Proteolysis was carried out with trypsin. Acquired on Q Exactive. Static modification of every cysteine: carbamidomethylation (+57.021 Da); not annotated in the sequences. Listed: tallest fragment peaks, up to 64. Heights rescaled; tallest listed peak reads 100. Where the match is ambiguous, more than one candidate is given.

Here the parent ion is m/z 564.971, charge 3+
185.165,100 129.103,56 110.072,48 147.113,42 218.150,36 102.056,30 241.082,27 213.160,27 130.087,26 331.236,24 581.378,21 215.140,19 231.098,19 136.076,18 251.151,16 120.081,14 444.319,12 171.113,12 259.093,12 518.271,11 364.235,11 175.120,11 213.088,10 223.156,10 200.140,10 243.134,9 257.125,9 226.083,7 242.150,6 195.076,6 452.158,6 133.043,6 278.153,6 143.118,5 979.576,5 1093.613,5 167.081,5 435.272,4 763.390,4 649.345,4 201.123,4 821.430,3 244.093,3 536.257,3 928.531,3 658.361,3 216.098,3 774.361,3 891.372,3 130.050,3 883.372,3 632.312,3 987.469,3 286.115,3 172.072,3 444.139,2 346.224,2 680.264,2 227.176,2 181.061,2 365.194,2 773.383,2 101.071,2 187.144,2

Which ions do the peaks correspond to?
102.056	immonium E
110.072	immonium H
129.103	y1-H2O
130.087	y1-NH3
147.113	y1
172.072	NG internal
185.165	a2
200.140	y2-H2O
201.123	y2-NH3
213.160	b2
215.140	LE-CO internal
216.098	EN-CO internal
218.150	y2
223.156	IH-CO internal
226.083	EN-H2O internal
227.176	II internal
231.098	EE-CO internal
241.082	EE-H2O internal
243.134	LE internal
244.093	EN internal
251.151	IH internal
259.093	EE internal
286.115	NGN internal
331.236	y3
364.235	IHI internal
365.194	NIH internal
435.272	HIIA internal
444.319	y4
581.378	y5
979.576	y9
1093.613	y10

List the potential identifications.
VLEEENGNNIHIIAK
Conf.: 0.99
Other possibilities: none close

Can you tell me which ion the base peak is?
m/z 185.165 represents a2, namely the first 2 residues (VL), charge 1+, minus CO.

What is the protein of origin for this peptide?
Pyruvate kinase (HMPREF9195_00293, A0AA87NN21, Treponema medium), residues 205 to 219.

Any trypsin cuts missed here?
None present.

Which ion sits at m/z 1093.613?
Ion y10 is the peak at m/z 1093.613: the last 10 residues (NGNNIHIIAK), charge 1+.